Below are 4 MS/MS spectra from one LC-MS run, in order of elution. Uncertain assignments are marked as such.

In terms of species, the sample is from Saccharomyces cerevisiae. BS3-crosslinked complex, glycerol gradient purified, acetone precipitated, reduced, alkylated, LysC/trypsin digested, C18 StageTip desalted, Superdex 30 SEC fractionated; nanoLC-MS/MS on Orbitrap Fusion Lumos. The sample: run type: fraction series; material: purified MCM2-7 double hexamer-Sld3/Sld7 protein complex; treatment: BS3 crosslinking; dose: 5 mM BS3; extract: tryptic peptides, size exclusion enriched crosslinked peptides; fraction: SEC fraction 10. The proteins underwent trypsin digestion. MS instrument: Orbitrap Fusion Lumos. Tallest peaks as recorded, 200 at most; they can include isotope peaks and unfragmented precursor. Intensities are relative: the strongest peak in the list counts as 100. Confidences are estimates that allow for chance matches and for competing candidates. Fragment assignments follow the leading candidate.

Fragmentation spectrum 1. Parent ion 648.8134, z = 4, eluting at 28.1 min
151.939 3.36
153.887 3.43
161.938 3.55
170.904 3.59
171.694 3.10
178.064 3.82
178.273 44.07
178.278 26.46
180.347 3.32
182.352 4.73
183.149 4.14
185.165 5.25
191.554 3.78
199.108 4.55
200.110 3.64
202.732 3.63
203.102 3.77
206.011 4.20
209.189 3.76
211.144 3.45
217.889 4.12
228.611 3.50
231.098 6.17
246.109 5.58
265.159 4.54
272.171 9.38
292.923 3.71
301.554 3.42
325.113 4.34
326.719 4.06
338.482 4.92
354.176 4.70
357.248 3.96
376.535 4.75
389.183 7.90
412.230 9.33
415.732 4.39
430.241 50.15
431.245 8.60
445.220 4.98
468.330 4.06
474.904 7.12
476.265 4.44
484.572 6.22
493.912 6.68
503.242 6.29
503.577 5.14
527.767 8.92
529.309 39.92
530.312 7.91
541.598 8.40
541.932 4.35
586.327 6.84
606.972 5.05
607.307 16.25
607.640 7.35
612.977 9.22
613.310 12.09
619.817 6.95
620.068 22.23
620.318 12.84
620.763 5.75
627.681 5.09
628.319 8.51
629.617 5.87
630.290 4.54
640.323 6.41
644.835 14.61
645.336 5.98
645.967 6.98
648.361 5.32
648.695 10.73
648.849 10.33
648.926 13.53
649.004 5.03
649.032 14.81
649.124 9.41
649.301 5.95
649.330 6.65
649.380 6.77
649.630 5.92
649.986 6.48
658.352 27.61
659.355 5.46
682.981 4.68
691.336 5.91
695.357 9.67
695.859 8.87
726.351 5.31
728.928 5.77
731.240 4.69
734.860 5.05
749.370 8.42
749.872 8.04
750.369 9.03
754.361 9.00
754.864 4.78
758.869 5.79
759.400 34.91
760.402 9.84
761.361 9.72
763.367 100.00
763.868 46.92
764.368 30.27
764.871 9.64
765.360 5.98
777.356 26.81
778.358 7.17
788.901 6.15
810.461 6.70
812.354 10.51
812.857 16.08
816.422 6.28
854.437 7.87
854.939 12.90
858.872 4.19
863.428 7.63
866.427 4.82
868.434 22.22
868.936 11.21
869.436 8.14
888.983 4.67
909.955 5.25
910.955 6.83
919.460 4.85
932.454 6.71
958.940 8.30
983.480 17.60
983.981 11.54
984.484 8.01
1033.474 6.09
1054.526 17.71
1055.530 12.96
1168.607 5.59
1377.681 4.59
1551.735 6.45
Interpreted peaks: 272.17 [y(2)]; 430.24 [y(4)]; 529.31 [y(5)]; 265.16 [y(5)^2+]; 658.35 [y(6)]; 759.40 [y(7)]; 628.32 [b(10)^2+]; 812.35 [b(14)^2+]; 412.23 [y(4)-H2O]; 476.27 [y(9)-H2O^2+]; 620.32 [y(13)-H3PO4^2+]; 749.37 [y(15)-H3PO4^2+]; 691.34 [b(12)-H3PO4^2+]; 734.86 [b(13)-H3PO4^2+]; 763.37 [b(14)-H3PO4^2+]; 868.43 [b(16)-H3PO4^2+]; 958.94 [b(17)-H2O^2+]; 983.48 [b(18)-H3PO4^2+]; 431.25 [y(4) isotope]; 530.31 [y(5) isotope]; 659.36 [y(6) isotope]; 749.87 [y(15)-H3PO4^2+ isotope]; 750.37 [y(15)-H3PO4^2+ 2nd isotope]; 760.40 [y(7) isotope]; 763.87 [b(14)-H3PO4^2+ isotope]; 764.37 [b(14)-H3PO4^2+ 2nd isotope]; 764.87 [b(14)-H3PO4^2+ 3rd isotope]; 812.86 [b(14)^2+ isotope]; 868.94 [b(16)-H3PO4^2+ isotope]; 869.44 [b(16)-H3PO4^2+ 2nd isotope]; 983.98 [b(18)-H3PO4^2+ isotope]; 984.48 [b(18)-H3PO4^2+ 2nd isotope]
Best hit: RREHLHAPEEGS(+79.97)SGPLTEVGTPR [0.80] or RREHLHAPEEGSS(+79.97)GPLTEVGTPR [0.10]
The site of the modification is ambiguous.

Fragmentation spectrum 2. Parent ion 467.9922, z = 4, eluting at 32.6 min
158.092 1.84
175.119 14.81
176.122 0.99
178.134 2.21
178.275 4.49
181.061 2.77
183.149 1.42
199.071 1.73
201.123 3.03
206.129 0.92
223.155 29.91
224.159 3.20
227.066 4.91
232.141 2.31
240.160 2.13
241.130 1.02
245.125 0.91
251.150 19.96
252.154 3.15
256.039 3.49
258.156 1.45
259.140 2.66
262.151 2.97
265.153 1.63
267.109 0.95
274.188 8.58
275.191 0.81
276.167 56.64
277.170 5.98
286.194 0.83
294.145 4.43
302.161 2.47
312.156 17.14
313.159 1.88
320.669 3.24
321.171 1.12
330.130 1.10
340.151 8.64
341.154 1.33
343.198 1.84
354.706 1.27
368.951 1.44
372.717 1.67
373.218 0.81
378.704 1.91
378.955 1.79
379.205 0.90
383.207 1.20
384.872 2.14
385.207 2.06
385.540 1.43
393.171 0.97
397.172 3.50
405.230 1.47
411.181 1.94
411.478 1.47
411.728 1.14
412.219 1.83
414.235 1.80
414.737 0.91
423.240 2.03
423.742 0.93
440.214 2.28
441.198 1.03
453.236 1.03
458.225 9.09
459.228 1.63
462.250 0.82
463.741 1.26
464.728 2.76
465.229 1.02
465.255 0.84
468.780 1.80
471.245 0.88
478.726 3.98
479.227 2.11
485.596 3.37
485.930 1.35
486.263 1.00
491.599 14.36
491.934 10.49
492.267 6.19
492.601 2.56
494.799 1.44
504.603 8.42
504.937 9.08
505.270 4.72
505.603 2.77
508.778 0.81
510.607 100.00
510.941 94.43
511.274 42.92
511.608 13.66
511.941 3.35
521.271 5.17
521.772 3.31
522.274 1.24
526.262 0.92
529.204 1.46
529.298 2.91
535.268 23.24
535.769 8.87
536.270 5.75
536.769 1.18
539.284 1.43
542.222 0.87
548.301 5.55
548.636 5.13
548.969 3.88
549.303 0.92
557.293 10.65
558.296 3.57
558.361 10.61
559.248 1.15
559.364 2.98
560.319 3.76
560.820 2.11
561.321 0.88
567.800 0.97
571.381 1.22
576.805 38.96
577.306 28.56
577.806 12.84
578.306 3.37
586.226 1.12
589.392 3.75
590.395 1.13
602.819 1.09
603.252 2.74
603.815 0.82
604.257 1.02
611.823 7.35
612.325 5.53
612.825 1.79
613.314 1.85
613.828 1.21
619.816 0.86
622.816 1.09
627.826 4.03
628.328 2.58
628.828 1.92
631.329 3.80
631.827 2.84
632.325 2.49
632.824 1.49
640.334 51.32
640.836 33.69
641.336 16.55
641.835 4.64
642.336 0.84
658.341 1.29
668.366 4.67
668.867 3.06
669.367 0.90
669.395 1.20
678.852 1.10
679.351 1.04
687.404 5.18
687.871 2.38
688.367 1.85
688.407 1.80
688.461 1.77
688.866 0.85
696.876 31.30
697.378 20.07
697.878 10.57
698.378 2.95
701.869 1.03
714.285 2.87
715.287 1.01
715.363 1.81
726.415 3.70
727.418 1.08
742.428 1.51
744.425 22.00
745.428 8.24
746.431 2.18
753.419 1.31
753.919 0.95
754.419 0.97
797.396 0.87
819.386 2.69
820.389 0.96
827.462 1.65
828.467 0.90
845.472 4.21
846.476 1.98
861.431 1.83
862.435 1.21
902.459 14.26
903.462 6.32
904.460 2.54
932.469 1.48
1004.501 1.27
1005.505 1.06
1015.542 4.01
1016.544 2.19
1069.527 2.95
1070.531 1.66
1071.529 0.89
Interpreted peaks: none made
Best hit: unidentified

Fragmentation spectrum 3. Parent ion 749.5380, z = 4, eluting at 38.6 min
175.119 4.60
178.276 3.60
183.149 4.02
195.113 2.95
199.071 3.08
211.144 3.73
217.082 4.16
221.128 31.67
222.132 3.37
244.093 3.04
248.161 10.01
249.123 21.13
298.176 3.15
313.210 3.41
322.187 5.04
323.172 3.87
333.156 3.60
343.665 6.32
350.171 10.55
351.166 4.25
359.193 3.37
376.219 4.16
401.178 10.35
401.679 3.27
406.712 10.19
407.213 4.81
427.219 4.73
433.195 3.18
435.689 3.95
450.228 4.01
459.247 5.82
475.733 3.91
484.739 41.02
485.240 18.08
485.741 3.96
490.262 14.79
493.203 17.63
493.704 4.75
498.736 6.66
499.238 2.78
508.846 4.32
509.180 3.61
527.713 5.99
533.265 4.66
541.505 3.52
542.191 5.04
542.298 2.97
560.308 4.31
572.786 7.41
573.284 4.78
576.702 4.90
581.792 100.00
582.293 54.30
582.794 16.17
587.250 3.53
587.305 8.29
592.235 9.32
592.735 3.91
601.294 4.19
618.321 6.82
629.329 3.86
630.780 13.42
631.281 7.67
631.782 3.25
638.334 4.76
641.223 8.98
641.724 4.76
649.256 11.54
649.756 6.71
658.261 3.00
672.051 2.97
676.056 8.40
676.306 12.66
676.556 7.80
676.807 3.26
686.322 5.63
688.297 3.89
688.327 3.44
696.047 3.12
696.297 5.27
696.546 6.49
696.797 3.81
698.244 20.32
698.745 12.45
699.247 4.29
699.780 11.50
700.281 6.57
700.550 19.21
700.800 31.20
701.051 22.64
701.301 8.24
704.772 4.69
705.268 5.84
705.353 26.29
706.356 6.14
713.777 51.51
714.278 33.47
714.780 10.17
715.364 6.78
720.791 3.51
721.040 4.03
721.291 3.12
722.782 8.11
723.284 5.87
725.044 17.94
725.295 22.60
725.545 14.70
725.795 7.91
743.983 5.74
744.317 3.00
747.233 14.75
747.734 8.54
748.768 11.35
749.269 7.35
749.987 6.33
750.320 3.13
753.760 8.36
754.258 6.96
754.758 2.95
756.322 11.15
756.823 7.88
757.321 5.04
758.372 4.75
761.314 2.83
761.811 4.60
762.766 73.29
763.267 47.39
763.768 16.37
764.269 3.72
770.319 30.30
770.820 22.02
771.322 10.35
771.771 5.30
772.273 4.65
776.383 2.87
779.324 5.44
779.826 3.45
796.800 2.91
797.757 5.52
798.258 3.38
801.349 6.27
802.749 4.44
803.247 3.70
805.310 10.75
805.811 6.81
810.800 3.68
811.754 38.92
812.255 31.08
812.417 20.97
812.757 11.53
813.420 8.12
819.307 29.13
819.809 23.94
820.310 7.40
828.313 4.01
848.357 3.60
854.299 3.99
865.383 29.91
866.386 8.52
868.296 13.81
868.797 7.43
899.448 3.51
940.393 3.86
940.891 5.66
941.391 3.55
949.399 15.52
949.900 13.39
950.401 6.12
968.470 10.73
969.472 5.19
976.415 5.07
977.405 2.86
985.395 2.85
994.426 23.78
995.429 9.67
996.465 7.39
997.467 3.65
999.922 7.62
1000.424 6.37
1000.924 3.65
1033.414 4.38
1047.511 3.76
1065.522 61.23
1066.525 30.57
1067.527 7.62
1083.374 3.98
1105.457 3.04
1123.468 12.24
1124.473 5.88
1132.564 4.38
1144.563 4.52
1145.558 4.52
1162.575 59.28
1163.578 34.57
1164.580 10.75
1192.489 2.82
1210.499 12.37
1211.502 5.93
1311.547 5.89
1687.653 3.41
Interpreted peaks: none made
Best hit: none found

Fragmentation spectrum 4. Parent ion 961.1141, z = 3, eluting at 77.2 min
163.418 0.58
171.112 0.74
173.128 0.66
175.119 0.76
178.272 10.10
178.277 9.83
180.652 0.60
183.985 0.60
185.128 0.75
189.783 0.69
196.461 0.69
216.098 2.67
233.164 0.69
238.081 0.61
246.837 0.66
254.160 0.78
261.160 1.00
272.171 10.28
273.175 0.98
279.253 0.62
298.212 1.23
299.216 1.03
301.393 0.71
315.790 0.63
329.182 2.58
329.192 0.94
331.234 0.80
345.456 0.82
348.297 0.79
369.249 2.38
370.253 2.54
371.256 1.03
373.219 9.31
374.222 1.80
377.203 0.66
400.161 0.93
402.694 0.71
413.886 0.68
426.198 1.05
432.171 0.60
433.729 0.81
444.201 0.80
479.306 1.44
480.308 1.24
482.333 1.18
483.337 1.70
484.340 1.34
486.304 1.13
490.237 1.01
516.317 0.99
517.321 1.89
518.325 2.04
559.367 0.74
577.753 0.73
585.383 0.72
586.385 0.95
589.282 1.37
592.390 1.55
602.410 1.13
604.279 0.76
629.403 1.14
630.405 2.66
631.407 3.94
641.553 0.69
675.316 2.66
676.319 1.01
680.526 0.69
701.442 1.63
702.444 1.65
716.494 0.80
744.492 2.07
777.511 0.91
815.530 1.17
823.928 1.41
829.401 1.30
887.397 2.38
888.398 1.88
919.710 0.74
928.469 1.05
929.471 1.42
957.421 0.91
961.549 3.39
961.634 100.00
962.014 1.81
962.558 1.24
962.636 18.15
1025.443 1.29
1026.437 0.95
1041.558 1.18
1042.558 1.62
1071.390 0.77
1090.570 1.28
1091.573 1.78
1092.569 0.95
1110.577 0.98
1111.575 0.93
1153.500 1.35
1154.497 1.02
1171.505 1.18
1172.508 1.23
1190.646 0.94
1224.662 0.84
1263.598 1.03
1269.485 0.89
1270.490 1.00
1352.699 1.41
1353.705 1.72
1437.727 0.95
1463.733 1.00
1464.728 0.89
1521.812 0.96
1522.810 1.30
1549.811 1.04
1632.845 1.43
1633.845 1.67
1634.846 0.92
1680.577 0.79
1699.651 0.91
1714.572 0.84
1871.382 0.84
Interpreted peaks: 175.12 [y(1)]; 490.24 [y(4)]; 604.28 [y(5)]; 675.32 [y(6)]; 887.40 [y(8)]; 444.20 [y(8)^2+]; 1269.49 [y(12)]; 829.40 [b(7)]; 928.47 [b(8)]; 1041.56 [b(9)]; 1171.51 [y(12)-H3PO4]; 1110.58 [b(10)-H2O]; 173.13 [a(2)]; 676.32 [y(6) isotope]; 888.40 [y(8) isotope]; 1111.58 [b(10)-H2O isotope]; 1172.51 [y(12)-H3PO4 isotope]; 1270.49 [y(12) isotope]
Best hit: ISFLAC(+57.02)HVISIGSNIGASS(+79.97)PDANSNNR [0.65] or ISFLAC(+57.02)HVISIGSNIGAS(+79.97)SPDANSNNR [0.25]
The site of the modification is ambiguous.